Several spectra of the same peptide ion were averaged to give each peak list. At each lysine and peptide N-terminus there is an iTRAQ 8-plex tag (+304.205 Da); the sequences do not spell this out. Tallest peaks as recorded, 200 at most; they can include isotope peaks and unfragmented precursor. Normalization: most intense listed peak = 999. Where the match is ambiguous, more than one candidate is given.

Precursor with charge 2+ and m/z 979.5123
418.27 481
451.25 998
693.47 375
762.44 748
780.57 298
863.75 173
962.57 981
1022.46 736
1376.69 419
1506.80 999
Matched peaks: 418.27 y3 +NER; 1506.80 y12; 693.47 b3 +FLQ; 780.57 b4 +S; 1022.46 b6 +LE; 1376.69 y11-17; 762.44 b4-18
Peptide call: FLQSLELFEENER (0.90)
Modifications: only the fixed ones | Monoisotopic mass: 1957.0100 Da | Intensity explained: 65% | Backbone bonds with an ion: 5 of 12 | Order taken from the database: L2-Q3, L5-E6, L7-E10, N11-R13

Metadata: Taxonomy: Arabidopsis thaliana. Peptides were fragmented with CID. MS2 resolution: low (0.5 m/z tolerance).